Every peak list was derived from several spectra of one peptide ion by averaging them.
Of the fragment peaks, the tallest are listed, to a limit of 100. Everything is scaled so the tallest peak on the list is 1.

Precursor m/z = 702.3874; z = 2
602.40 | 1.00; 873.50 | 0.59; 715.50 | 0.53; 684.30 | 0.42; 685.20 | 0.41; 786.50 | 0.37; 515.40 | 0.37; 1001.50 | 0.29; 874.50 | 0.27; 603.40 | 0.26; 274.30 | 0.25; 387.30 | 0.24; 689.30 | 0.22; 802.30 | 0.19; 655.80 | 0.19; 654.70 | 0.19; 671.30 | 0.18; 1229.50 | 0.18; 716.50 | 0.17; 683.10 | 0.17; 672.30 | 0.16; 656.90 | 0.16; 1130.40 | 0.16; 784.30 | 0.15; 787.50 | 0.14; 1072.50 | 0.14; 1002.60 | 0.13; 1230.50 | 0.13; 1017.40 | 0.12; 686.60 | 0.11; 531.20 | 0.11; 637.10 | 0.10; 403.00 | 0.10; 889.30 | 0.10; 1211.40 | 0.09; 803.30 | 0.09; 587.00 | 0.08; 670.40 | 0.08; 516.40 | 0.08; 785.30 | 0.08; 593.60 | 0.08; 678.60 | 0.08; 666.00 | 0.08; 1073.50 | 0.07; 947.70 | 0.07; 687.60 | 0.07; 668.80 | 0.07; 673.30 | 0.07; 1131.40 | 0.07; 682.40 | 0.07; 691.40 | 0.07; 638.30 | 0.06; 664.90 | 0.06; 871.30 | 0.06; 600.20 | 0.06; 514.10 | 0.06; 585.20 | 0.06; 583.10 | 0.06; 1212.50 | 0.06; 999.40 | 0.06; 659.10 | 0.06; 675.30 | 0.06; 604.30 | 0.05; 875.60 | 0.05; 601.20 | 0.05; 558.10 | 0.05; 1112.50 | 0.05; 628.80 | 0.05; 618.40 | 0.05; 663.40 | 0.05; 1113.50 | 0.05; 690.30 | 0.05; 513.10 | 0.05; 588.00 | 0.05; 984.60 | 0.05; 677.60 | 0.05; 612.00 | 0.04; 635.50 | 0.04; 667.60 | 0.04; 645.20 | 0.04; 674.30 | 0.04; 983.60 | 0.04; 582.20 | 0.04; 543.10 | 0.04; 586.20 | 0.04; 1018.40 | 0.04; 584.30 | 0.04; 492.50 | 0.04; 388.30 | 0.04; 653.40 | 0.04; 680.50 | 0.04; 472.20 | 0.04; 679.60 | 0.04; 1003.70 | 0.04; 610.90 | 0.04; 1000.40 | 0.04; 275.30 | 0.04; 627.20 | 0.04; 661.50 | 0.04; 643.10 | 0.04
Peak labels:
| m/z | ion |
|---|---|
| 274.30 | y2 |
| 387.30 | y3 |
| 388.30 | y3 M+1 |
| 403.00 | b4 |
| 513.10 | b5-H2O |
| 514.10 | b5-NH3 |
| 515.40 | y4 |
| 516.40 | y4 M+1 |
| 531.20 | b5 |
| 600.20 | b6-H2O |
| 602.40 | y5 |
| 603.40 | y5 M+1 |
| 618.40 | b6 |
| 671.30 | b7-H2O |
| 689.30 | b7 |
| 690.30 | b7 M+1 |
| 715.50 | y6 |
| 716.50 | y6 M+1 |
| 784.30 | b8-H2O |
| 785.30 | b8-H2O M+1 |
| 786.50 | y7 |
| 787.50 | y7 M+1 |
| 802.30 | b8 |
| 803.30 | b8 M+1 |
| 873.50 | y8 |
| 874.50 | y8 M+1 |
| 889.30 | b9 |
| 983.60 | y9-H2O |
| 984.60 | y9-NH3 |
| 999.40 | b10-H2O |
| 1001.50 | y9 |
| 1002.60 | y9 M+1 |
| 1017.40 | b10 |
| 1018.40 | b10 M+1 |
| 1072.50 | y10 |
| 1073.50 | y10 M+1 |
| 1112.50 | b11-H2O |
| 1130.40 | b11 |
| 1131.40 | b11 M+1 |
| 1229.50 | b12 |
| 1230.50 | b12 M+1 |
Proposed peptide: LSMAQSALSQIVR, probability 99%
Modifications: none
Calculated monoisotopic mass: 1402.7602 Da
Taxon: Escherichia coli

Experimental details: This sample is of Escherichia coli origin. Fragmented by CID. Low-resolution MS/MS; allow 0.5 m/z on fragment masses.